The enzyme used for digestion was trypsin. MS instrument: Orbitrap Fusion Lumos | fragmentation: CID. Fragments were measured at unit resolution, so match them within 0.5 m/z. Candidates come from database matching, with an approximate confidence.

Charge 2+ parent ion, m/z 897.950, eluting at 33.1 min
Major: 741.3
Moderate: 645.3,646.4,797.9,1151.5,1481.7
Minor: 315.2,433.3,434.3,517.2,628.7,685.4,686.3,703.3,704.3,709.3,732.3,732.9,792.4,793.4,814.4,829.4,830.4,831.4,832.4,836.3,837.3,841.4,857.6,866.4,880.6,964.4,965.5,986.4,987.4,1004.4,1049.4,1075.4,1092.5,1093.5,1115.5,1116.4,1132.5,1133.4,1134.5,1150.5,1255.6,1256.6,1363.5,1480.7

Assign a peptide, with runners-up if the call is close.
#1 NSLPQYQATM[+15.9949]PDGK[+229.1629] 99%

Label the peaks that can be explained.
315.2 b3; 433.3 y2; 434.3 y2 M+1; 645.3 y4; 646.4 y4 M+1; 686.3 b6-NH3; 703.3 b6; 704.3 b6 M+1; 741.3 y11^2+; 792.4 y5; 814.4 b7-NH3; 964.4 y7; 1092.5 y8; 1132.5 b10-H2O; 1133.4 b10-NH3; 1134.5 b10-NH3 M+1; 1150.5 b10; 1255.6 y9; 1480.7 y11

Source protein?
Zinc finger MYM-type protein 2 (ZMYM2, Q9UBW7), residues 590 to 603.